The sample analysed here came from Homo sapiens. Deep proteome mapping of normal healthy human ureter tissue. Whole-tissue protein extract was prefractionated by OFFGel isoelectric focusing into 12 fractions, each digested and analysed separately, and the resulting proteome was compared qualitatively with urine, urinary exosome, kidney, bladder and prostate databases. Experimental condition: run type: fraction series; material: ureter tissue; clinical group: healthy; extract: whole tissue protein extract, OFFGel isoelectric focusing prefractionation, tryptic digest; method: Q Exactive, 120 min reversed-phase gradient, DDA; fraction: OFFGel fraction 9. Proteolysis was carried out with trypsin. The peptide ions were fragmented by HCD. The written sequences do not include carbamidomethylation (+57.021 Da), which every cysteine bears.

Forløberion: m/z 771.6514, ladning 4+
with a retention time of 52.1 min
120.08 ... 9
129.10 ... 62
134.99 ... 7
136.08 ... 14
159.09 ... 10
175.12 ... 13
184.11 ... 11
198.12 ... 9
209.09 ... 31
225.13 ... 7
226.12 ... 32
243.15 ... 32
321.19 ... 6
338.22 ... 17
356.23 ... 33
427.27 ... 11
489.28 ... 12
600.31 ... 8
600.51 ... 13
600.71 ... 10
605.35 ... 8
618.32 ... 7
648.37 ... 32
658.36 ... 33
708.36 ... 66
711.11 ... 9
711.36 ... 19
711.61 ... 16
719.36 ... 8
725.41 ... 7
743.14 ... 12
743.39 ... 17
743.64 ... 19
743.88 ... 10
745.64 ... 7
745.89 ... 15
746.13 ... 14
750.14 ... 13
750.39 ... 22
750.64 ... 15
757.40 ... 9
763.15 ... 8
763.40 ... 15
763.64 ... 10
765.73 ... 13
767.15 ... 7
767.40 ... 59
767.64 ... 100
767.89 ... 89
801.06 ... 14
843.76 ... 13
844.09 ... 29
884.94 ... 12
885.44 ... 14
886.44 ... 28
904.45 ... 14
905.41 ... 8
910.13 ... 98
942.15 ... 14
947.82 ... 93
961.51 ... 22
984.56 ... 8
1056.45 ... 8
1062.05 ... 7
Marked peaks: 175.12 is y(1) | 489.28 is y(5) | 618.32 is y(6) | 658.36 is y(11)^2 | 1062.05 is y(17)^2 | 708.36 is y(17)^3 | 801.06 is y(19)^3 | 843.76 is y(20)^3 | 886.44 is y(21)^3 | 910.13 is y(22)^3 | 947.82 is y(23)^3 | 711.11 is y(23)^4 | 743.14 is y(24)^4 | 243.15 is b(2) | 356.23 is b(3) | 427.27 is b(4) | 961.51 is b(8) | 884.94 is b(14)^2 | 600.31 is y(6)-18 | 225.13 is b(2)-18 | 226.12 is b(2)-17 | 338.22 is b(3)-18 | 767.15 is precursor-18^4 | 767.40 is precursor-17^4 | 136.08 is imm Y | 159.09 is imm W | 711.36 is y(23)^4+i | 711.61 is y(23)^4+2i | 743.39 is y(24)^4+i | 743.64 is y(24)^4+2i | 767.64 is precursor-17^4+i | 767.89 is precursor-17^4+2i | 844.09 is y(20)^3+i | 885.44 is b(14)^2+i
Assignment: NKLAQKYDHQREQELREWIEGVTGR (confidence 0.90)
Elemental formula: C133H211N43O42
Monoisotopic mass: 3082.5697 Da
Share of listed intensity explained: 70%
Backbone bonds with an ion: 11 of 24